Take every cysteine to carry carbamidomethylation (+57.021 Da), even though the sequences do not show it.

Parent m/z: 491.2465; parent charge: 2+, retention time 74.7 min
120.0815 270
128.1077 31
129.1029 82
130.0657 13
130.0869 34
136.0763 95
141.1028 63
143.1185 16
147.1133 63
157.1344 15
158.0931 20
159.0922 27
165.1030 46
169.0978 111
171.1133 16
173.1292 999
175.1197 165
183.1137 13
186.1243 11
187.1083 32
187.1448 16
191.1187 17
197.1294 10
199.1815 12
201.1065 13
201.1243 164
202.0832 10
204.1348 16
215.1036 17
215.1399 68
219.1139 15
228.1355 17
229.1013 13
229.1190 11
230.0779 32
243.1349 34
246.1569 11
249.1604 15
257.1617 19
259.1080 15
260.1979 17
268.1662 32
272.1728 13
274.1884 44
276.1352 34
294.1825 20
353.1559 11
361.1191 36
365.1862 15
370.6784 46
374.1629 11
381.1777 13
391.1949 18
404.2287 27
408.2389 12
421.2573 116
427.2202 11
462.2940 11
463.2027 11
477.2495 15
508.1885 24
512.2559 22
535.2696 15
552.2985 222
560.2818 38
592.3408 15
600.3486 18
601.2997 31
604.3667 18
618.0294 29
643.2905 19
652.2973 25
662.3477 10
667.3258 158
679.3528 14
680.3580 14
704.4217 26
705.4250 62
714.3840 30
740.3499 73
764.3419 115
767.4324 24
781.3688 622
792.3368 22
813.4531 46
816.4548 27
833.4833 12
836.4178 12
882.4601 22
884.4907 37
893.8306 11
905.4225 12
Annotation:
120.0815 imm. F
158.0931 y1-NH3
173.1292 a2
175.1197 y1
183.1137 b2-H2O
201.1243 b2
202.0832 internal ND-CO
228.1355 internal LN
230.0779 internal ND
257.1617 y2-NH3
274.1884 y2
361.1191 internal NDM
404.2287 y3-NH3
421.2573 y3
508.1885 internal NDMF
535.2696 y4-NH3
552.2985 y4
667.3258 y5
764.3419 y6-NH3
781.3688 y6
Matches:
* SLNDMFVR (prob. 99%)
PTMs: none
Precursor error: +3.6 ppm
Explained intensity: 62%
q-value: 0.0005

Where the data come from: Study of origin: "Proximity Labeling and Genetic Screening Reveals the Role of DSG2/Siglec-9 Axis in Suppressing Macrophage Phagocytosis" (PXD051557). Source species: Homo sapiens. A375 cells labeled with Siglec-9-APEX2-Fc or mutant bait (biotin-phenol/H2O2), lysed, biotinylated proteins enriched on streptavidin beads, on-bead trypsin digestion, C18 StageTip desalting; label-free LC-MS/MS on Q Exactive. The sample: strain: A375 melanoma cell line; material: cells; extract: streptavidin enrichment of biotinylated proteins. Digest: trypsin. MS instrument: Q Exactive | fragmentation: HCD.